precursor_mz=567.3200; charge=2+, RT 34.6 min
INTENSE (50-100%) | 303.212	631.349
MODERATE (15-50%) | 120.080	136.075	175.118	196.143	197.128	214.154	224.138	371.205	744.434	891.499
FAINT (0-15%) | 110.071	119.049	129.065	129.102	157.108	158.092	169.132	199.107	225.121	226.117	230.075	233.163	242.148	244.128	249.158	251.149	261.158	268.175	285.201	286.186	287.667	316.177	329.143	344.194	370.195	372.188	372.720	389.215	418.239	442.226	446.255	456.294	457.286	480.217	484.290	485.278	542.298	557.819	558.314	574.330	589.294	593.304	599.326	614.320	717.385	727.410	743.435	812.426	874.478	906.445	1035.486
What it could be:
1. QIFLGGVDKR picked at isotope +1 | fairly high
PTMs: none; Formula: C51H85N15O14; Monoisotopic mass: 1131.6400 Da; Precursor neutral mass: 1132.625 Da (M+1 peak)
What each peak is:
y1 175.12
y2 303.21
y3 418.24
y5 574.33
y5(2+) 287.67
y6 631.35
y6(2+) 316.18
y7 744.43
y7(2+) 372.72
y8 891.50
y8(2+) 446.26
b2 242.15
b3 389.22
y1-H2O 157.11
y1-NH3 158.09
y2-H2O 285.20
y2-NH3 286.19
y6-NH3 614.32
y7-NH3 727.41
y8-NH3 874.48
b2-H2O 224.14
b2-NH3 225.12
b3-H2O 371.21
b3-NH3 372.19
b4-H2O 484.29
b4-NH3 485.28
b5-NH3 542.30
b8-H2O 812.43
a2 214.15
p-H2O(2+) 557.82
p-NH3(2+) 558.31
int. IF-CO 233.16
int. DK 244.13
int. IF 261.16
int. GGVD 329.14
imm(F) 120.08

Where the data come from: Taxonomy: Homo sapiens. Proteolysis: trypsin. The peptide ions were fragmented by HCD.